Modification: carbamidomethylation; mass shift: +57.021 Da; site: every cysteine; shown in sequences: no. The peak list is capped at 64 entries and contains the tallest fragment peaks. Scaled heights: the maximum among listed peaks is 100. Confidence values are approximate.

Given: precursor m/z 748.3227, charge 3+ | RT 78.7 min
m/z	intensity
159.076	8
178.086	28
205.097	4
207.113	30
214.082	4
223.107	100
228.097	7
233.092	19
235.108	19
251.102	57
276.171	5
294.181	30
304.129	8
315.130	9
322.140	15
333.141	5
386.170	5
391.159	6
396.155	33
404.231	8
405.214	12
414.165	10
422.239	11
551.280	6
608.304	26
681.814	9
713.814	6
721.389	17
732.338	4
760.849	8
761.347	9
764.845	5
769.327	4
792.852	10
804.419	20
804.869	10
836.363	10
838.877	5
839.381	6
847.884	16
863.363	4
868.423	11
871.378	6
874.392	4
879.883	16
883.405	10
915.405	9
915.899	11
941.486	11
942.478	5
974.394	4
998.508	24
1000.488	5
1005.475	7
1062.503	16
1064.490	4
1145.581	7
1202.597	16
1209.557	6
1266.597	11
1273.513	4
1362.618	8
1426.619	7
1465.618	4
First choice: YSYASSGTCGFGHM[+15.9949]LGEQFK
Match confidence: 99%
Modified residues: oxidation on M14
Theoretical neutral mass: 2241.9459 Da
Share of listed intensity explained: 85%
Bond coverage: 16 of 19
Protein's organism: Cupriavidus metallidurans
What each peak is: {"internal AS": 159.076, "internal GF": 205.097, "internal YA-CO": 207.113, "a_2": 223.107, "b_2-H2O": 233.092, "internal YA": 235.108, "b_2": 251.102, "y_2-H2O": 276.171, "y_2": 294.181, "internal SYA-H2O": 304.129, "internal GEQ": 315.130, "internal SYA": 322.140, "internal SSGT": 333.141, "a_3": 386.170, "b_3-H2O": 396.155, "y_3-H2O": 404.231, "y_3-NH3": 405.214, "b_3": 414.165, "y_3": 422.239, "y_4": 551.280, "y_5": 608.304, "y_12-CH4SO²⁺": 681.814, "y_12²⁺": 713.814, "y_6": 721.389, "y_14-CH4SO²⁺": 760.849, "y_14-CH4SO²⁺+i": 761.347, "y_14²⁺": 792.852, "y_7-CH4SO": 804.419, "y_15²⁺": 836.363, "y_16-CH4SO²⁺": 847.884, "y_7": 868.423, "y_16-NH3²⁺": 871.378, "y_16²⁺": 879.883, "y_17-CH4SO²⁺": 883.405, "y_17²⁺": 915.405, "y_17²⁺+i": 915.899, "y_8-CH4SO": 941.486, "y_9-CH4SO": 998.508, "y_8": 1005.475, "y_9": 1062.503, "y_11-CH4SO": 1202.597, "y_10": 1209.557, "y_11": 1266.597, "y_12-CH4SO": 1362.618, "y_12": 1426.619}

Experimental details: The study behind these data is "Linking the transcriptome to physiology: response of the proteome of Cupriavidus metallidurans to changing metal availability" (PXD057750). The biological source of the sample is Cupriavidus metallidurans CH34. Cupriavidus metallidurans CH34 and its plasmid-free derivative AE104 were challenged with a toxic metal mix or starved of metals with EDTA and compared with untreated controls. Label-free bottom-up proteomics measured the proteome changes after 3 hours (1.5 cell duplications), in soluble and membrane fractions. Conditions of this sample: medium: Tris-buffered mineral salt medium with sodium gluconate. For digestion, trypsin was used. Fragmentation: HCD; instrument: Orbitrap Exploris 480.